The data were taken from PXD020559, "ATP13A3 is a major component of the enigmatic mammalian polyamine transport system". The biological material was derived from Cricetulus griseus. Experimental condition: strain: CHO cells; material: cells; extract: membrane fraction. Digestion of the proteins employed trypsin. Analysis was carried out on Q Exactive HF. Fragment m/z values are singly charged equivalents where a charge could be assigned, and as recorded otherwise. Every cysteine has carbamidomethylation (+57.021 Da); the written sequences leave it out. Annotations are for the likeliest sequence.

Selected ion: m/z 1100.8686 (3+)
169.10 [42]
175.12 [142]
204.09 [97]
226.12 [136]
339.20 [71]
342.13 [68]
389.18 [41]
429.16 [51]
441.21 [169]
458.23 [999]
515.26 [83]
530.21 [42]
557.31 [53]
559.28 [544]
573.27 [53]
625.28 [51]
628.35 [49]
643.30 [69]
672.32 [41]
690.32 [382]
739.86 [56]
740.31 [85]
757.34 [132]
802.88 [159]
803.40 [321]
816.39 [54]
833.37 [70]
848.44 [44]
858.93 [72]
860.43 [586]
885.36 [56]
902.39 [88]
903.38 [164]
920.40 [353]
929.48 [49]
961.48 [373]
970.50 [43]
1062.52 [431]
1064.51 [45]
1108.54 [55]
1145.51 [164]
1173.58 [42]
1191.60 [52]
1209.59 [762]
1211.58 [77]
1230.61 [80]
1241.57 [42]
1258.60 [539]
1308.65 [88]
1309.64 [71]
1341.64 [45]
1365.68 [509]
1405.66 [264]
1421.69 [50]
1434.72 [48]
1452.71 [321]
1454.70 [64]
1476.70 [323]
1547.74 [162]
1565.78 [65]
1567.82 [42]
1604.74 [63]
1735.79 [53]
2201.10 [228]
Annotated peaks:
mz,ion
175.12,y1
226.12,internal PQ
339.20,internal PQL
342.13,internal PED
389.18,internal YPQ
429.16,b4
441.21,y4-NH3
458.23,y4
530.21,b5
559.28,y5
625.28,b6-H2O
628.35,internal PQLFAA
643.30,b6
690.32,y6
740.31,b7-NH3
757.34,b7
860.43,y8
902.39,b8-H2O
903.38,b8-NH3
920.40,b8
961.48,y9
1062.52,y10
1145.51,b10
1209.59,y11
1241.57,b11-NH3
1258.60,b11
1308.65,y12
1365.68,y13
1405.66,b12
1452.71,y14
1476.70,b13
1547.74,b14
1735.79,b16
Peptide candidates:
  SPEDTLNYPQLFAAGMLSGVFTTGIMTPGER (confidence 0.99)
Mods: none | Elemental formula: C146H226N36O47S2 | Monoisotopic mass: 3299.5843 Da | Intensity explained: 78% | Bonds covered: 22 of 30 | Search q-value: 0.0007 | Protein's organism: Cricetulus griseus | Order not fixed by the main ion series: S1-D4, P9-Q10, G15-M16, G24-I25, P28-E30